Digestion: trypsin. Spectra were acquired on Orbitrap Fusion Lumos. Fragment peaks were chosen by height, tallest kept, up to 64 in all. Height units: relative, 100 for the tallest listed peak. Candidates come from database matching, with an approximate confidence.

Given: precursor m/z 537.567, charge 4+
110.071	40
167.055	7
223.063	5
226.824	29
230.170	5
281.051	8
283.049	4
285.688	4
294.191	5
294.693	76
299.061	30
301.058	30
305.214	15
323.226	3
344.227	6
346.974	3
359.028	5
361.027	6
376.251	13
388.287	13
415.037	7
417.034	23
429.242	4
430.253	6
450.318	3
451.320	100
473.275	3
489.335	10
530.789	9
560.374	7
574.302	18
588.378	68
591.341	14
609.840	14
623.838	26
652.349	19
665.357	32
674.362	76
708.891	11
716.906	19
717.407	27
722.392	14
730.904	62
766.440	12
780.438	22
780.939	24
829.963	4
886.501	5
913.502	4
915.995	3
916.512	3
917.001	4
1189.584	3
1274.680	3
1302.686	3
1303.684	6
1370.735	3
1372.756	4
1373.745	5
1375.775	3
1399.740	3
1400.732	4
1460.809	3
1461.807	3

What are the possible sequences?
#1 (tmtpro)-AIANDRDSVTLVHK(tmtpro)	99%

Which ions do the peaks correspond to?
451.320 [y1 +K(tmtpro)], 588.378 [y2 +H], 294.693 [y2²⁺], 344.227 [y3²⁺ +V], 829.963 [y12²⁺], 886.501 [y13²⁺ +I], 591.341 [y13³⁺], 376.251 [b1 +(tmtpro)-A], 489.335 [b2 +I], 560.374 [b3 +A], 473.275 [b6²⁺ +NDR], 530.789 [b7²⁺ +D], 574.302 [b8²⁺ +S], 623.838 [b9²⁺ +V], 674.362 [b10²⁺ +T], 1460.809 [b11 +L], 730.904 [b11²⁺], 780.438 [b12²⁺ +V], 665.357 [b10-H2O²⁺], 722.392 [b11-NH3²⁺], 110.071 [H immonium], 305.214 [cleaved tag], 780.939 [b12²⁺ iso1], 1461.807 [b11 iso1]

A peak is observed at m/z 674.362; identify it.
You are looking at b10²⁺ at m/z 674.362, which corresponds to the first 10 residues (AIANDRDSVT), charge 2+.